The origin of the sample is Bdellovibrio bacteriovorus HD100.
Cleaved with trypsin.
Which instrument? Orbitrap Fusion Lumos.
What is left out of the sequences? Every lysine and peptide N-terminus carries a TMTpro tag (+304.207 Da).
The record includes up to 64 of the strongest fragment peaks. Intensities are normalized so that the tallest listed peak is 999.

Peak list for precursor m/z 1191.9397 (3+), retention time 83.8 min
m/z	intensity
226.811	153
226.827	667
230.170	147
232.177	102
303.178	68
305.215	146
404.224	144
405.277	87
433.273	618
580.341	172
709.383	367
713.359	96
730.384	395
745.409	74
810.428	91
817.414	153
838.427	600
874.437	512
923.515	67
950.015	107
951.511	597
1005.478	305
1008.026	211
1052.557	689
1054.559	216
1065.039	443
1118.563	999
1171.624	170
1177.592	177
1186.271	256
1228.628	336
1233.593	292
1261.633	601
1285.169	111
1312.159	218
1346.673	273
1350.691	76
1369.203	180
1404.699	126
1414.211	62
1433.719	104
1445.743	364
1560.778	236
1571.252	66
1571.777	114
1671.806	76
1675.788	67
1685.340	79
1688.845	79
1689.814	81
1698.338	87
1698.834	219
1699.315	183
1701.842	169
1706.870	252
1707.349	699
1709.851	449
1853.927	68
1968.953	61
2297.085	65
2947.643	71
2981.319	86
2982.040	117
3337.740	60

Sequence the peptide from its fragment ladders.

At charge 3+, a precursor m/z of 1191.9397 gives a neutral mass of 3572.797 Da.

Start at 19.018 (water plus a proton) and follow the y series from the C-terminus:
y2 303.178: +284.160 = a gap, perhaps Q + R
y3 404.224: +101.046 = T
y(n) 730.384: +326.160 = a gap, left open
y(n) 817.414: +87.030 = S
y(n) 874.437: +57.023 = G
y(n) 1005.478: +131.041 = M
y(n) 1118.563: +113.085 = L/I
y(n) 1233.593: +115.030 = D
y(n) 1346.673: +113.080 = L/I
y(n) 1445.743: +99.070 = V
y(n) 1560.778: +115.035 = D
y(n) 1675.788: +115.010 = D
From the last y ion to the whole peptide (MH+): 1898.02 = a gap, left open

The b-ion series, read from the N-terminus, with a start of 1.007 (one proton):
b1 433.273: +432.266 = Q with the terminal +304.21
b2 580.341: +147.068 = F
b3 709.383: +129.042 = E
b4 838.427: +129.044 = E
b5 951.511: +113.084 = L/I
b6 1052.557: +101.046 = T

The complement of y 1675.788 lies 846.47 from b 1052.557: a gap, left open

Combined: QFEELT{846.47}DDVLDLMGS{326.160}T{284.160}. These steps give only the mass of each gap. Read L as L or I.

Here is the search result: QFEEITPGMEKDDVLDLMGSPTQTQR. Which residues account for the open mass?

PGMEK[TMTpro] accounts for the 846.47 gap (calc. 846.459).
PTQ accounts for the 326.160 gap (calc. 326.159).
QR accounts for the 284.160 gap (calc. 284.160).
Whole peptide: calculated 3572.799 Da, measured 3572.797.

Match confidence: confident, 99%
Annotated peaks: y2 (303.18) | y3 (404.22) | y6 (730.38) | y7 (817.41) | y8 (874.44) | y9 (1005.48) | y10 (1118.56) | y11 (1233.59) | y12 (1346.67) | y13 (1445.74) | y14 (1560.78) | y15 (1675.79) | y16(2+) (1054.56) | y20(2+) (1261.63) | y21(2+) (1312.16) | b1 (433.27) | b2 (580.34) | b3 (709.38) | b4 (838.43) | b5 (951.51) | b6 (1052.56) | b11(2+) (950.02) | b13(2+) (1065.04) | b16(2+) (1228.63) | b17(2+) (1285.17) | b18(2+) (1350.69) | y6-NH3 (713.36) | b20-NH3(2+) (1414.21) | a1 (405.28) | a4 (810.43) | a5 (923.52) | parent-NH3(3+) (1186.27) | intact tag (305.22)